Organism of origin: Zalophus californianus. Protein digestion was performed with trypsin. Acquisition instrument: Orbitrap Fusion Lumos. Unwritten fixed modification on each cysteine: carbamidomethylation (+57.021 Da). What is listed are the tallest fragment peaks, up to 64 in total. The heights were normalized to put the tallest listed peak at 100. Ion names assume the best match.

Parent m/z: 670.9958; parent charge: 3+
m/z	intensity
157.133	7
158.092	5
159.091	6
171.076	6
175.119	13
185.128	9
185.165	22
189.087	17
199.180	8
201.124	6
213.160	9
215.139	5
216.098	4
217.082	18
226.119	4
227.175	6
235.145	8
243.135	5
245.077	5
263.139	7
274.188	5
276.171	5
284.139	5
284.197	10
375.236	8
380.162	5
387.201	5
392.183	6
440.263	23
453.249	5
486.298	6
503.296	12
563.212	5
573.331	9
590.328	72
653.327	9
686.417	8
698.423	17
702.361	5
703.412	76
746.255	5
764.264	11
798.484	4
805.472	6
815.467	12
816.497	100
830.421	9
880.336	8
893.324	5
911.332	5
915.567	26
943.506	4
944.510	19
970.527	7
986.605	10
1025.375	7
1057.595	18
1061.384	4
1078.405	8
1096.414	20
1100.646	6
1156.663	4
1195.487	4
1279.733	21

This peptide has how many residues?
Number of residues: 18.

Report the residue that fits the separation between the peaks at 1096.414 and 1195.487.
Delta = 99.073; match: valine (V) (residue mass 99.068).

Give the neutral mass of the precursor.
2009.966 Da, found by subtracting 1.00728 from the m/z and multiplying the difference by 3.

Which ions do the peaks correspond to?
y1 +R 175.119, y2 +V 274.188, y3 +T 375.236, y4 +Q 503.296, y5 +S 590.328, y6 +L 703.412, y7 +L 816.497, y8 +V 915.567, y9 +A 986.605, y10 +N 1100.646, b2 +SE 217.082, b7 764.264, b8 +F 911.332, b9 +N 1025.375, b10 +A 1096.414, b11 +V 1195.487, y1-NH3 158.092, y7-H2O 798.484, b7-H2O 746.255, b8-H2O 893.324, b10-H2O 1078.405, a2 189.087, int(VL-CO) 185.165, int(LL-CO) 199.180, int(LS) 201.124, int(VL) 213.160, int(SQ) 216.098, int(LL) 227.175, int(ED) 245.077, int(AVL) 284.197

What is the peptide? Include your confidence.
SESTEDDFNAVLLSQTVR
Confidence: secure, 99%

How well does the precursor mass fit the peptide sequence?
The calculated m/z is 670.9920, so the error is +5.7 ppm.

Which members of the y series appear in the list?
y1, y2, y3, y4, y5, y6, y7, y8, y9 and y10.

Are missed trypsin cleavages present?
Missed cleavages: none.